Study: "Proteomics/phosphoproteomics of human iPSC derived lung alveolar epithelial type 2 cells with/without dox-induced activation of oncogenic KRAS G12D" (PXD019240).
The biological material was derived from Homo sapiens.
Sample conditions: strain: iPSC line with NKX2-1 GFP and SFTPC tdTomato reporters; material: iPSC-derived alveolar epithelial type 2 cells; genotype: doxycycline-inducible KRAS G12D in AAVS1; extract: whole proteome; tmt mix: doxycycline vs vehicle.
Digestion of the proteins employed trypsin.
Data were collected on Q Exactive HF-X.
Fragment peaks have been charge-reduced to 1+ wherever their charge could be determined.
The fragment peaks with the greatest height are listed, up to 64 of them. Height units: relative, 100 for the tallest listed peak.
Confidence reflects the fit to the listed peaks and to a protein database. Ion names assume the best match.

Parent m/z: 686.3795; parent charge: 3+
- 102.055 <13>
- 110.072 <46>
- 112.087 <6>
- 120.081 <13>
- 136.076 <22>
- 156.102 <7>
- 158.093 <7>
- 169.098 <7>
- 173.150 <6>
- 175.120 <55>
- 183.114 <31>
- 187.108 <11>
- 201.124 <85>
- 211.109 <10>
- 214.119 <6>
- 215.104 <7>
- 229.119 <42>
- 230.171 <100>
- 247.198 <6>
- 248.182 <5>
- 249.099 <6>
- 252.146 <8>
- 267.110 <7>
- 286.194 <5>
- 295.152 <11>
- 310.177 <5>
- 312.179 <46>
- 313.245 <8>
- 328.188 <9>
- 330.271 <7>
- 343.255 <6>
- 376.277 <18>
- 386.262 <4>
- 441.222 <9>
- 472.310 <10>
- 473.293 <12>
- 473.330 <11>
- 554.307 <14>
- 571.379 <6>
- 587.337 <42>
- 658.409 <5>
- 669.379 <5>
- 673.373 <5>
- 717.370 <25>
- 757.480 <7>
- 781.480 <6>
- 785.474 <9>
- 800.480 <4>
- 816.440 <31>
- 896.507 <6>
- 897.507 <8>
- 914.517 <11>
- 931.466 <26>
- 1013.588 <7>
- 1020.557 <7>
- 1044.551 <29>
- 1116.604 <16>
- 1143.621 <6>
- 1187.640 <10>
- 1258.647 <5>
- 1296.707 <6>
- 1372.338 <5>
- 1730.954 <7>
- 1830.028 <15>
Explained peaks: 175.120 y1 +R, 312.179 y2 +H, 441.222 y3 +E, 554.307 y4 +I, 717.370 y5 +Y, 816.440 y6 +V, 931.466 y7 +D, 1044.551 y8 +L, 1143.621 y9 +V, 1258.647 y10 +D, 229.119 b2 +EV, 328.188 b3 +V, 914.517 b6 +NK[TMT6plex]D, 1013.588 b7 +V, 158.093 y1-NH3, 295.152 y2-NH3, 211.109 b2-H2O, 310.177 b3-H2O, 781.480 b5-H2O, 896.507 b6-H2O, 102.055 a1, 201.124 a2, 187.108 DV-CO internal, 214.119 VN internal, 215.104 DV internal, 249.099 EH-H2O internal, 267.110 EH internal, 472.310 NK[TMT6plex] internal, 473.293 K[TMT6plex]D internal, 571.379 VNK[TMT6plex] internal, 587.337 NK[TMT6plex]D internal, 110.072 Imm-H, 112.087 Imm-R-NH3, 136.076 Imm-Y, 230.171 whole tag
Interpretation: EVVNK[TMT6plex]DVLDVYIEHR
How sure: secure, 99%
Close rivals: nothing close
Formula: C89[13C]4H150N23[15N]O28 | Cleavages seen: 12 of 14 | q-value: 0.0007 | Taxon: Homo sapiens | Residues whose order the peaks leave open: E1-V2, N4-K5